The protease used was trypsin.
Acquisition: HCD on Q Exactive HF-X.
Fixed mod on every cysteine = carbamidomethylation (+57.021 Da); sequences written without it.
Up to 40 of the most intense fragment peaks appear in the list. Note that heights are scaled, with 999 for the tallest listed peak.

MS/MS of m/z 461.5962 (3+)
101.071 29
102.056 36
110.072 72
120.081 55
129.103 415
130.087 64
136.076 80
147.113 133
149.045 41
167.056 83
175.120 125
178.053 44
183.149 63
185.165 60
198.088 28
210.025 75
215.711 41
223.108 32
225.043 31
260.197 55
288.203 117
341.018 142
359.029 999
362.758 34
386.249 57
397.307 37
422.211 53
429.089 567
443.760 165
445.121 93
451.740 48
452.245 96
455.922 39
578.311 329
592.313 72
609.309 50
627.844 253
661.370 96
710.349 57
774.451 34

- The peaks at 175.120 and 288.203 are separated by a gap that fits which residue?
  The step is 113.083; leucine or isoleucine (L/I) has residue mass 113.084 and matches it.

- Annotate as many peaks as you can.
  102.056 -> Imm-E; 175.120 -> y1; 288.203 -> y2; 386.249 -> y6^2+; 443.760 -> y7^2+; 455.922 -> precursor-NH3^3+; 578.311 -> y10^2+; 627.844 -> y11^2+

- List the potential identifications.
  1. KVGPN[Deamidated]DRVVELR [0.95]

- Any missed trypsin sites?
  Missed after K1 and R7; count 2.

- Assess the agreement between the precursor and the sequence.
  We calculate m/z 461.5965, so the error is -0.7 ppm.